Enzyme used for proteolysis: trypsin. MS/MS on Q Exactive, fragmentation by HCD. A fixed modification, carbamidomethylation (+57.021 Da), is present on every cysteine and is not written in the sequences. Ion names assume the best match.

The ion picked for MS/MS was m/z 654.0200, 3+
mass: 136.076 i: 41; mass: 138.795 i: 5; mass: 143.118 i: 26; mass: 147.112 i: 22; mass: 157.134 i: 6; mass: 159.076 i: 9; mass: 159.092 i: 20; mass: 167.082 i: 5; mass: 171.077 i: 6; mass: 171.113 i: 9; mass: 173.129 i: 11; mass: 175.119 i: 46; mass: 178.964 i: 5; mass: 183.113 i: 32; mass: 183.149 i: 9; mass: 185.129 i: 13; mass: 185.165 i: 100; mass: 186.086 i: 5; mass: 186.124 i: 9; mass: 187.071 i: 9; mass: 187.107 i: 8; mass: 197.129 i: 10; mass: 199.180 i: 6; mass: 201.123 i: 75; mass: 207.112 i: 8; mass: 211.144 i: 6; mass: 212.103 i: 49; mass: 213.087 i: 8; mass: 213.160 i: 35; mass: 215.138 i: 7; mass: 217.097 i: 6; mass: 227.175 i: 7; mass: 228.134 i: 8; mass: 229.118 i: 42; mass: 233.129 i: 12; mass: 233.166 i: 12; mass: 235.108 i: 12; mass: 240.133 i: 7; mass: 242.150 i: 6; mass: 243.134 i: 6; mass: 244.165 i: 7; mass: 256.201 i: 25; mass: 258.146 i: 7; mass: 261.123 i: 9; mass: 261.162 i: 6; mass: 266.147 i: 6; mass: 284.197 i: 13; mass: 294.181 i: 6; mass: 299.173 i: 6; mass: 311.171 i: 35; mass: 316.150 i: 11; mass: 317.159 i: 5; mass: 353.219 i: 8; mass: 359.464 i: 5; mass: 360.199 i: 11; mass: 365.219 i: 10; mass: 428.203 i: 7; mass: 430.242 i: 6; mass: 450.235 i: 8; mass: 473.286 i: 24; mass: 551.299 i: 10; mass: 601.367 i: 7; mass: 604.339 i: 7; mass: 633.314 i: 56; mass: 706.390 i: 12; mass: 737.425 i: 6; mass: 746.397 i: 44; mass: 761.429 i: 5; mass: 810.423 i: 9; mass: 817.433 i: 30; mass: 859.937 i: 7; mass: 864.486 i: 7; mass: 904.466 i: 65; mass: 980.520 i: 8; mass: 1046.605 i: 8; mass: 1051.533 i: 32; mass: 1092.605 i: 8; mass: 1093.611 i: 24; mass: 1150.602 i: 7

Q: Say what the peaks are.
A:
y1: 175.119
a2: 201.123
b2: 229.118
internal LGS-H2O: 240.133
internal LGS: 258.146
internal LNA: 299.173
internal PNV: 311.171
y5^2+: 317.159
y3: 360.199
y4: 473.286
y5: 633.314
y6: 746.397
y7: 817.433
y8: 904.466
precursor^2+: 980.520
y9: 1051.533
y10: 1150.602

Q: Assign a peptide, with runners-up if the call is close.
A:
1) EVLGSLPNVFSALCLNAR, very high

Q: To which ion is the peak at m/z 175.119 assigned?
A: The ion observed at m/z 175.119 is y1. It represents the last residue (R), charge 1+.

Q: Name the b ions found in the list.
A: b2.

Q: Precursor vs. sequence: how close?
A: Taking 654.0155 as the calculated m/z, the error equals +6.8 ppm.